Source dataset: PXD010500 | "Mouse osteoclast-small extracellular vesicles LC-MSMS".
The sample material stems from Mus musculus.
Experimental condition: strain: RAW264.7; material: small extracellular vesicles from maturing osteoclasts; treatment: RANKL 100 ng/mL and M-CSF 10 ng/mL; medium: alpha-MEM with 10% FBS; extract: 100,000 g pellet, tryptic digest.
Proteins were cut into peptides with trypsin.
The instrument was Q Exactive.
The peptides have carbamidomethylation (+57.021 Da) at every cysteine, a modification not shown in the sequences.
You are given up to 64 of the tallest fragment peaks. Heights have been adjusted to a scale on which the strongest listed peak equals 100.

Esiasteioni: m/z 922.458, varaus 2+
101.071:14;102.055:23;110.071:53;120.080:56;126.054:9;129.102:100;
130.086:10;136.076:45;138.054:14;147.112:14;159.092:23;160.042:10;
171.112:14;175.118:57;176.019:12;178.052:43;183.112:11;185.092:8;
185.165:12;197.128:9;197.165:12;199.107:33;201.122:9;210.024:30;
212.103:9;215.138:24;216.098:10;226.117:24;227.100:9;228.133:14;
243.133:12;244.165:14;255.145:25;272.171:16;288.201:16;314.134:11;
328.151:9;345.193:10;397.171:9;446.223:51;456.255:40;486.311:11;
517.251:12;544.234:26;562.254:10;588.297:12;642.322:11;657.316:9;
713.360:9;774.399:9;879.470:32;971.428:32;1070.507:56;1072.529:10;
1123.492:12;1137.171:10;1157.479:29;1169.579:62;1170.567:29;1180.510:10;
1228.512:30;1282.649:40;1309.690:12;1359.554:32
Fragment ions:
* 102.055 = immonium E
* 120.080 = immonium F
* 171.112 = a2
* 175.118 = y1
* 199.107 = b2
* 255.145 = y2-NH3
* 272.171 = y2
* 314.134 = PES internal
* 328.151 = b3
* 397.171 = b4-H2O
* 456.255 = y4
* 544.234 = b5-H2O
* 562.254 = b5
* 642.322 = y6
* 657.316 = b6-H2O
* 713.360 = y7
* 774.399 = b7
* 971.428 = y9
* 1070.507 = y10
* 1169.579 = y11
* 1282.649 = y12
Putative IDs: {"TPESFIVVEEAGEPSPR": "confident, 99%"}
PTMs: none; Chemical formula: C81H126N20O29; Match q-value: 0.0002; Taxon: Mus musculus